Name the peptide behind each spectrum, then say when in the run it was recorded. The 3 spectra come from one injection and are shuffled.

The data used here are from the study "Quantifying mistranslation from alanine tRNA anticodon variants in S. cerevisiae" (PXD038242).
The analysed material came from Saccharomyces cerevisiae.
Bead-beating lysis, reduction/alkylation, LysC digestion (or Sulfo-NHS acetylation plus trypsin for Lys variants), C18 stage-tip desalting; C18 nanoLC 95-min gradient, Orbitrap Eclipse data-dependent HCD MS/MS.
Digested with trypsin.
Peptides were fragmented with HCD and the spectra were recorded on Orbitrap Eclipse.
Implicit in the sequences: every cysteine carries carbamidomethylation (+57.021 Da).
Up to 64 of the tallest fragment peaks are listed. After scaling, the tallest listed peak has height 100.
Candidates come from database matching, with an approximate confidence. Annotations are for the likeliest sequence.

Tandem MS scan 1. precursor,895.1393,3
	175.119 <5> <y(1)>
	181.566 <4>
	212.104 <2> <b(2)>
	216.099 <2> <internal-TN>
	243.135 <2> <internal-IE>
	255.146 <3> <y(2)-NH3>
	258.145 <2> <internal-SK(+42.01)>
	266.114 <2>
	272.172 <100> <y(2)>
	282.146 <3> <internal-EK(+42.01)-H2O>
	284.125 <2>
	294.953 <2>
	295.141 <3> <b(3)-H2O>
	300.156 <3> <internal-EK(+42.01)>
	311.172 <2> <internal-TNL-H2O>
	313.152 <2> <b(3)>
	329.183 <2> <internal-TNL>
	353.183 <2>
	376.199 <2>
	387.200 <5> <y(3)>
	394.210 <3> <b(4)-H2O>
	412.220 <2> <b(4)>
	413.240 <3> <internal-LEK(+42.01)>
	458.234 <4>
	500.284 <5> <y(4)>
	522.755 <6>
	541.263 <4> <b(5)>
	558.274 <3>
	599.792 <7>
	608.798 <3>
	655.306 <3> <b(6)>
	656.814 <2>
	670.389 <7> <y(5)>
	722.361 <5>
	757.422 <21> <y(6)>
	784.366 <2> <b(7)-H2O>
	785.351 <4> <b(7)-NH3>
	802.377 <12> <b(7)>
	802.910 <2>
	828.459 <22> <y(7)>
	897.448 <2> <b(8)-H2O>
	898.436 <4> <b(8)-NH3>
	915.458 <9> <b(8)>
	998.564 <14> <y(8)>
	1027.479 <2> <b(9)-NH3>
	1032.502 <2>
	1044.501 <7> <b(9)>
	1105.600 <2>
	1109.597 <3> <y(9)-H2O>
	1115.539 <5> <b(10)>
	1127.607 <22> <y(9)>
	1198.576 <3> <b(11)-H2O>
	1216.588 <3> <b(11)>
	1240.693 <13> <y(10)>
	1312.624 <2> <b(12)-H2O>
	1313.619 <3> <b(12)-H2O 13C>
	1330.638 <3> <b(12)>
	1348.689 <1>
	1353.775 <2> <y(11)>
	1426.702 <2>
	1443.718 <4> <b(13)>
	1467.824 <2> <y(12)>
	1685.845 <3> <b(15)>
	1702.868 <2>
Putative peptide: NPTVENFIEATNLLEK(+42.01)ASK(+42.01)LDPR
Estimated probability: 0.85
Close rivals: another sequence or form 0.15
Retention time: 100.9 min

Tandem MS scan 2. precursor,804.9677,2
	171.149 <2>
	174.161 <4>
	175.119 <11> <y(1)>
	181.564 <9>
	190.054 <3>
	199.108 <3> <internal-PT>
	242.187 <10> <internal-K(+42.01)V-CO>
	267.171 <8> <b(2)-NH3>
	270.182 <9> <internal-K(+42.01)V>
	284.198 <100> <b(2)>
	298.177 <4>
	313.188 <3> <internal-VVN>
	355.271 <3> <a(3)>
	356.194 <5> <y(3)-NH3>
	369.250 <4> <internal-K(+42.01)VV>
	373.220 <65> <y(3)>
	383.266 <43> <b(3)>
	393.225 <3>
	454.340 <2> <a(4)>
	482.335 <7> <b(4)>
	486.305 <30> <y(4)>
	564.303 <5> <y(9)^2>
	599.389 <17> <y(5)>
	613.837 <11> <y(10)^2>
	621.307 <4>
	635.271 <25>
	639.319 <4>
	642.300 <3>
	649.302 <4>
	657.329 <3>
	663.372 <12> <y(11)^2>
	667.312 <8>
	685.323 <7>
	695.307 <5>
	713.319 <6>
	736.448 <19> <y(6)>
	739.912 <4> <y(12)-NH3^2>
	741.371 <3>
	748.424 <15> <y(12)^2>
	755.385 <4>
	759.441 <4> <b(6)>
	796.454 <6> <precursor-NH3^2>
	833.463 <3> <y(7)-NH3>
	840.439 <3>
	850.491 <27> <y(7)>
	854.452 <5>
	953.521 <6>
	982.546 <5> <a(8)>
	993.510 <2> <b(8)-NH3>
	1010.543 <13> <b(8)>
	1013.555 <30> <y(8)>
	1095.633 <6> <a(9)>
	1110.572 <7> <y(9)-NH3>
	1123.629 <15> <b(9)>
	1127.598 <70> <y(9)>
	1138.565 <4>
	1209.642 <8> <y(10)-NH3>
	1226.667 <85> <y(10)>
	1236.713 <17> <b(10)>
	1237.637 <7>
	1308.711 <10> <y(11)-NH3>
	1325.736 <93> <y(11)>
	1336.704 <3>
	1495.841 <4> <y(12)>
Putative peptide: IK(+42.01)VVNYNHLLPTR
Estimated probability: 0.99
Close rivals: none found
Retention time: 55.0 min

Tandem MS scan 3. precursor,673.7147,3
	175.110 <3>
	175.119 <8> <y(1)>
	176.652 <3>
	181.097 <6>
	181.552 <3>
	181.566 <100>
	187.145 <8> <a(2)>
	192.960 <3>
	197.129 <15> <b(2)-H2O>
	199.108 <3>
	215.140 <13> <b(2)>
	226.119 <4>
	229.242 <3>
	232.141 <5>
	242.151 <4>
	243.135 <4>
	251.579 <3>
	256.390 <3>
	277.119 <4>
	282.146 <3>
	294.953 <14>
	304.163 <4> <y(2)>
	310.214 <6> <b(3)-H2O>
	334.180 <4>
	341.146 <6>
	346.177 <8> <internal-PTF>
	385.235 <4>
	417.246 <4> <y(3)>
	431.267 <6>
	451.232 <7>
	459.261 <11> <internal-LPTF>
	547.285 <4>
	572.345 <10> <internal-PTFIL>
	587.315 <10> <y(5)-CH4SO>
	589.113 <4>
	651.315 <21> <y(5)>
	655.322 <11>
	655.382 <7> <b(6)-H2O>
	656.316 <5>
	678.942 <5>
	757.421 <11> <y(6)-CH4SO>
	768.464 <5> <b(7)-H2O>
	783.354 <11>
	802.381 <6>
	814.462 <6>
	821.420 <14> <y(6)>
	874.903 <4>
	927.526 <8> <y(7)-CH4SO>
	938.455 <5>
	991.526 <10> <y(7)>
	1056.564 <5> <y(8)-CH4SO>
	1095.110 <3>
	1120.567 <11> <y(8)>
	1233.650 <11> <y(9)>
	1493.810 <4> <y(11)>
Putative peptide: ITLPTFILEK(+42.01)K(+42.01)SM(+15.99)LER
Estimated probability: 0.90
Close rivals: none found
Retention time: 97.3 min